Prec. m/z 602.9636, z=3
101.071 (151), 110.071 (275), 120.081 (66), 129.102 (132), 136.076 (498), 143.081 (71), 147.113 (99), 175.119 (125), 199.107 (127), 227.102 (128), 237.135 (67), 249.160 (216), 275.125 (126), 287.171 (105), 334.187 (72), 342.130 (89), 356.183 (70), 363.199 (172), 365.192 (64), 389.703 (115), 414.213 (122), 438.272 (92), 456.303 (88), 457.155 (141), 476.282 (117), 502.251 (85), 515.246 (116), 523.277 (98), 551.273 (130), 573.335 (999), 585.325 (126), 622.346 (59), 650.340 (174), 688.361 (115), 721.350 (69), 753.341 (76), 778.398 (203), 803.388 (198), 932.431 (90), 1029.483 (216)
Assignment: YLHHVQPEDDPLSTR, probability 0.99
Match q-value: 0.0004; Neutral mass: 1805.869 Da; Specificity: one end was not made by the enzyme; Order not shown by the fragments: Y1-H3, S13-T14
Peak labels: 101.071 (imm. Q); 110.071 (imm. H); 136.076 (imm. Y); 175.119 (y1); 199.107 (internal-PE-CO); 227.102 (internal-PE); 237.135 (internal-HV); 249.160 (a2); 275.125 (internal-HH); 287.171 (y5++); 342.130 (internal-PED); 363.199 (y3); 365.192 (internal-HVQ); 389.703 (b6++); 414.213 (b3); 457.155 (internal-PEDD); 476.282 (y4); 502.251 (internal-HHVQ); 515.246 (y9++); 523.277 (a4); 551.273 (b4); 573.335 (y5); 622.346 (a5); 650.340 (b5); 688.361 (y6); 778.398 (b6); 803.388 (y7); 932.431 (y8); 1029.483 (y9)

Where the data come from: The sample was prepared from Drosophila melanogaster. Proteins were digested with trypsin. MS2 spectra: HCD, acquired on Q Exactive.